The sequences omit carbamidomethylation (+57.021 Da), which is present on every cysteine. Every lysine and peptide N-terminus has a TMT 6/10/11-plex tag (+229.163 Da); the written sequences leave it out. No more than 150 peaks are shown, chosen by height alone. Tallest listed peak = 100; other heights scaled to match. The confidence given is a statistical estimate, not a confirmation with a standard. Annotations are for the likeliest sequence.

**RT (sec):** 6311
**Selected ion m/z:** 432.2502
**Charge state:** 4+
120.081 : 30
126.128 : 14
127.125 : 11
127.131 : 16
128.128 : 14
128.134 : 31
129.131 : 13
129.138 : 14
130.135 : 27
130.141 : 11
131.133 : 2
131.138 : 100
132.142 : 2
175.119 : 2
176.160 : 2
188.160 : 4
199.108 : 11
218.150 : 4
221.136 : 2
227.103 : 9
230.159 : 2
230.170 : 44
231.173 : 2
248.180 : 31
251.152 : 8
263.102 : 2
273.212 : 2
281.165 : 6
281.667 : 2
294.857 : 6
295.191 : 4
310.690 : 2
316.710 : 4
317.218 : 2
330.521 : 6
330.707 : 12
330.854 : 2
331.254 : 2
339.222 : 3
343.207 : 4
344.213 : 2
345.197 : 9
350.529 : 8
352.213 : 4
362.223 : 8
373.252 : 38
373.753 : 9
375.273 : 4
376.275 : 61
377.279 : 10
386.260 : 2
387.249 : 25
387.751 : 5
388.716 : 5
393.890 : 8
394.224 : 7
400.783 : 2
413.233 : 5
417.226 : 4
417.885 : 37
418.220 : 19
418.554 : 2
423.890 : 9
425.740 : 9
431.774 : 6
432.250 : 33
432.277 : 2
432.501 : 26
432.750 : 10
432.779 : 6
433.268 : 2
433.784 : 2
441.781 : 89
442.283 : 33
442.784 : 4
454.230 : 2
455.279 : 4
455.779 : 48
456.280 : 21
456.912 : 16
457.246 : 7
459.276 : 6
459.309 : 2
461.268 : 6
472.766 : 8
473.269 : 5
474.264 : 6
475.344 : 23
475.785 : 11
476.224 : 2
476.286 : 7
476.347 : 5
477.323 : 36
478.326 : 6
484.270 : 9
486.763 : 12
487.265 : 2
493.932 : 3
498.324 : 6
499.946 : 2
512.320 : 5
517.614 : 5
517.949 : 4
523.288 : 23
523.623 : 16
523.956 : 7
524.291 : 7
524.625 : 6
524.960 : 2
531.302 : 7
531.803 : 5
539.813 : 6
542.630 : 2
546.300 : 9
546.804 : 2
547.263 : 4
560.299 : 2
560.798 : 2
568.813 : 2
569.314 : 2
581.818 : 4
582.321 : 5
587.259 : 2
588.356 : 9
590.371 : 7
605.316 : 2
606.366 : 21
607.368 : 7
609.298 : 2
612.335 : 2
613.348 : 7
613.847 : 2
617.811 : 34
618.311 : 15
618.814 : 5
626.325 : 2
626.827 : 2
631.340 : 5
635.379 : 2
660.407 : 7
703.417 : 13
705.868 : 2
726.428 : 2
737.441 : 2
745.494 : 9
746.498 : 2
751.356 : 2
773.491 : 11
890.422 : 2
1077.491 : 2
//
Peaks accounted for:
376.275 y1 +K
475.344 y2 +V
590.371 y3 +D
737.441 y4 +F
475.785 y6++ +GR
539.813 y7++ +Q
613.348 y8++ +F
461.268 y9+++ +R
345.197 b1 +D
251.152 b2++ +R
388.716 b4++ +FQ
417.226 b5++ +G
330.521 b6+++ +R
568.813 b7++ +F
626.325 b8++ +D
417.885 b8+++
531.302 y7-NH3++
484.270 b2-NH3
631.340 b3-NH3
486.763 b6-NH3++
560.299 b7-NH3++
617.811 b8-NH3++
432.250 precursor++++
476.224 int(GRFD)
120.081 imm(F)
230.170 cleaved tag
126.128 reporter
127.125 reporter
127.131 reporter
128.128 reporter
128.134 reporter
129.131 reporter
129.138 reporter
130.135 reporter
130.141 reporter
131.133 reporter
131.138 reporter
132.142 reporter isotope
231.173 cleaved tag isotope
330.854 b6+++ isotope
377.279 y1 isotope
418.220 b8+++ isotope
418.554 b8+++ 2nd isotope
432.501 precursor++++ isotope
432.750 precursor++++ 2nd isotope
476.286 y6++ isotope
487.265 b6-NH3++ isotope
531.803 y7-NH3++ isotope
560.798 b7-NH3++ isotope
569.314 b7++ isotope
613.847 y8++ isotope
618.311 b8-NH3++ isotope
618.814 b8-NH3++ 2nd isotope
626.827 b8++ isotope
Sequences that fit: {"DRFQGRFDVK": "firm"}
Molecular formula: C72[13C]8H126N20[15N]2O20; Monoisotopic mass: 1724.9728 Da; Precursor error: -0.6 ppm; Explained intensity: 49%; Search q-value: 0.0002; Source protein: Sodium/potassium-transporting ATPase subunit beta-1 (ATP1B1, P05026); Residues: 289-298; Neutral mass: 1724.972 Da

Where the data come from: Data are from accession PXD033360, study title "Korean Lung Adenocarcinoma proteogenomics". The sample was obtained from Homo sapiens. Sample details: material: lung tissue; clinical group: never-smoker lung adenocarcinoma without EGFR or ALK alteration; extract: tryptic peptides, high-pH reversed-phase fraction, global proteome; fraction: 24. Cleavage enzyme: trypsin. Note that the data were acquired on Q Exactive with HCD fragmentation.